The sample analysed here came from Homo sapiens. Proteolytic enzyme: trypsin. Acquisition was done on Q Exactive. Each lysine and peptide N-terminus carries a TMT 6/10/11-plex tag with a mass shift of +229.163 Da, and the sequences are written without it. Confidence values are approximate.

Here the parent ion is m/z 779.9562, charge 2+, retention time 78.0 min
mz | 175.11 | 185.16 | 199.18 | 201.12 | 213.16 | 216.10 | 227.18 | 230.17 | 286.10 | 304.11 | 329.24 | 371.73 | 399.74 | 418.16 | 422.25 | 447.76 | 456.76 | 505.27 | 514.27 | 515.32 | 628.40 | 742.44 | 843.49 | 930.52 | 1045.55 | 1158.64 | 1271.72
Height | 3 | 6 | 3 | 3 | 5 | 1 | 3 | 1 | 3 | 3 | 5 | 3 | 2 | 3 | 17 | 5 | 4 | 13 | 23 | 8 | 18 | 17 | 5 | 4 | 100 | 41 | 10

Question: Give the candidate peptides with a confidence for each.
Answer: VWINTSDIILVG
P(correct): 99%
Also possible: n/a

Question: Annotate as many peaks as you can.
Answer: 175.11 [y2+]; 185.16 [int. LV-CO]; 199.18 [int. II-CO]; 213.16 [int. LV]; 216.10 [int. NT]; 227.18 [int. II]; 230.17 [tag ion]; 286.10 [int. TSD-H2O]; 304.11 [int. TSD]; 329.24 [b1+]; 418.16 [int. NTSD]; 628.40 [b3+]; 742.44 [b4+]; 843.49 [b5+]; 930.52 [b6+]; 1045.55 [b7+]; 1158.64 [b8+]; 1271.72 [b9+]

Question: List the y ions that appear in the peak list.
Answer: y2.

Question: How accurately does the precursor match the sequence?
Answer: Computed m/z 779.9557, giving +0.6 ppm error.

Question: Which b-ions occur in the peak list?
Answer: b1, b3, b4, b5, b6, b7, b8 and b9.

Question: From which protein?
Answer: Eukaryotic translation initiation factor 1A, Y-chromosomal (EIF1AY, O14602), residues 69 to 80 (other genes whose proteins hold it: 1).